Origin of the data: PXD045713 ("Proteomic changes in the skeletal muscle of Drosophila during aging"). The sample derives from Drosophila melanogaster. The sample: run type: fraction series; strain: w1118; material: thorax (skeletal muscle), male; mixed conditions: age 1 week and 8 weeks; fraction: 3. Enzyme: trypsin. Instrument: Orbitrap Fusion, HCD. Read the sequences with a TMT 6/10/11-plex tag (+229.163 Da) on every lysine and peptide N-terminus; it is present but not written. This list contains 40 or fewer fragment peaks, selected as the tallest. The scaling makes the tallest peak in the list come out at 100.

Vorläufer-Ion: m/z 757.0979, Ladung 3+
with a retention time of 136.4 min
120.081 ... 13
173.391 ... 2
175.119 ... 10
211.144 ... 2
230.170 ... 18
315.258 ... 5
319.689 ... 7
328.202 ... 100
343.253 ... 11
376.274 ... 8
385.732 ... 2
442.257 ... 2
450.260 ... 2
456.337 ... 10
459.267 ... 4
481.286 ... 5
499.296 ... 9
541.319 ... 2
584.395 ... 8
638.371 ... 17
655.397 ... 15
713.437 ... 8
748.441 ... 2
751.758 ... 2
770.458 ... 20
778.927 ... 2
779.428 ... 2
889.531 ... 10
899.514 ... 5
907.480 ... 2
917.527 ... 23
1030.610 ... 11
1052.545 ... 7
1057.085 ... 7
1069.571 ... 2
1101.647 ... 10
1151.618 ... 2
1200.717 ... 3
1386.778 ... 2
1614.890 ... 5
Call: LLQEGFLAVGELDPLNRR (confidence 99%)
Calculated mass: 2268.2793 Da; Precursor mass error: -3.3 ppm; Matched intensity: 90%; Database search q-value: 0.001; Neutral mass: 2268.272 Da
Peak identities: 120.081: immonium F, 175.119: y1, 211.144: internal PL, 230.170: cleaved tag, 315.258: a1, 319.689: y5-17^2+, 328.202: y5^2+, 343.253: b1, 442.257: y7^2+, 456.337: b2, 481.286: internal PLNR, 541.319: y4-17, 584.395: b3, 638.371: y5-17, 655.397: y5, 713.437: b4, 770.458: b5, 778.927: y14^2+, 779.428: y14^2+ iso1, 889.531: a6, 899.514: b6-18, 907.480: y16^2+, 917.527: b6, 1030.610: b7, 1052.545: y9-17, 1069.571: y9, 1101.647: b8, 1151.618: y10-17, 1200.717: b9, 1386.778: b11, 1614.890: b13